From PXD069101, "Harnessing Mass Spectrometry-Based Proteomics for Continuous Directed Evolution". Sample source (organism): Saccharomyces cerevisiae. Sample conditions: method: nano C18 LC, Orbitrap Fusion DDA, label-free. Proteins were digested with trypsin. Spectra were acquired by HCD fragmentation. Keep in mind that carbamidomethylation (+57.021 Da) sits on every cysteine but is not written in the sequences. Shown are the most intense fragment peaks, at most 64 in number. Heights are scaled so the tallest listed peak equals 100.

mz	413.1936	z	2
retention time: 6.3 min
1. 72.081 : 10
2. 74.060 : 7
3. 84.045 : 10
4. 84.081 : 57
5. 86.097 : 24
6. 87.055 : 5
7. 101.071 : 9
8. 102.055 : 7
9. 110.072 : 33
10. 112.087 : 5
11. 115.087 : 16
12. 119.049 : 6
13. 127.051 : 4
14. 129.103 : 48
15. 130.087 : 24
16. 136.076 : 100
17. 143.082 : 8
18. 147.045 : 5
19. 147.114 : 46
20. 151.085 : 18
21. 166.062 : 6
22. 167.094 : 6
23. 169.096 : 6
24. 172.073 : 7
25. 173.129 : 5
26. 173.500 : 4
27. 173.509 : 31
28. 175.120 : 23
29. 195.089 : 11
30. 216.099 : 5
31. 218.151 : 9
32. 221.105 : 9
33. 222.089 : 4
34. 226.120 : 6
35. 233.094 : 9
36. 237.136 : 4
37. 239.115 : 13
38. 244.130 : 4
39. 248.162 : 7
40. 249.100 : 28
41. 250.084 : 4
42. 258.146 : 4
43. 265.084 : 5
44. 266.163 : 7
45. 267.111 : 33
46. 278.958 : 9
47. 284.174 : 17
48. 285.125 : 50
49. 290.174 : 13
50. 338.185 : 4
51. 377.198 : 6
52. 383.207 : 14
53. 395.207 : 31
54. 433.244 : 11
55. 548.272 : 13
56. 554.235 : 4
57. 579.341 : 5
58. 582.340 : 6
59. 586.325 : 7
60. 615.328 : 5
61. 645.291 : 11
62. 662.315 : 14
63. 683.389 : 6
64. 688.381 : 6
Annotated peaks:
y1 147.114
y2 248.162
y4 433.244
y5 548.272
y6 662.315
y1-H2O 129.103
y1-NH3 130.087
y6-NH3 645.291
imm T 74.060
imm K-NH3 84.081
imm N 87.055
imm Y 136.076
Plausible peptides:
#1 YNDANTK (prob. 99%)
Modifications: none
Matched intensity: 37%
Backbone bonds with an ion: 5 of 6
Protein match: Vacuolar transporter chaperone complex subunit 1 (VTC1, P40046)
Protein positions: 122-128
Neutral mass: 824.373 Da